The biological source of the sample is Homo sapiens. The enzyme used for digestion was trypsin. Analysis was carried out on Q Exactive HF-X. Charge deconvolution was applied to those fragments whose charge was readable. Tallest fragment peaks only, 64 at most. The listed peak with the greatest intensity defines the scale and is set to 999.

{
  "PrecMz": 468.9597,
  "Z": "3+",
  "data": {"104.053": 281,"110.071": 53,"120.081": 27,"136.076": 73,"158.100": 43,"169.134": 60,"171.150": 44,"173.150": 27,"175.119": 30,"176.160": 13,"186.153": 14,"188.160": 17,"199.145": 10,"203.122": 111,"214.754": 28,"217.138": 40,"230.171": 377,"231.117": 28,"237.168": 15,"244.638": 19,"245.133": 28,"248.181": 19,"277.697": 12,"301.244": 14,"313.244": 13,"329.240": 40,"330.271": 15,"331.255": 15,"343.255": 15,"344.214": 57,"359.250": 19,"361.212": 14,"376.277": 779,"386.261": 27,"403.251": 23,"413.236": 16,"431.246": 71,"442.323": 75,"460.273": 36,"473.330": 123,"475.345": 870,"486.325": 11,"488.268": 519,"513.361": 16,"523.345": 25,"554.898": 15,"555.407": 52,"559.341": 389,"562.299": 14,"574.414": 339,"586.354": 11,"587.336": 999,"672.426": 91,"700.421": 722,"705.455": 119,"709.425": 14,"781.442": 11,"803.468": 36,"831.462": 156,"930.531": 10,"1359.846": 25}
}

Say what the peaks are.
104.053 [imm. M]; 171.150 [VV-CO internal]; 199.145 [VV internal]; 203.122 [MV-CO internal]; 217.138 [LM-CO internal]; 230.171 [tag ion]; 231.117 [MV internal]; 245.133 [LM internal]; 344.214 [b1]; 359.250 [y1-NH3]; 376.277 [y1]; 403.251 [a2]; 413.236 [b2-H2O]; 431.246 [b2]; 460.273 [a3]; 475.345 [y2]; 488.268 [b3]; 559.341 [a4]; 574.414 [y3]; 587.336 [b4]; 672.426 [a5]; 700.421 [b5]; 705.455 [y4]; 803.468 [a6]; 831.462 [b6]; 930.531 [b7]

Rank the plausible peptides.
(tmt)-NSGVLMVVK(tmt)
Reliability: very high, 99%

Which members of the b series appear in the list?
b1, b2, b3, b4, b5, b6 and b7.

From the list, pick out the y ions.
y1, y2, y3 and y4.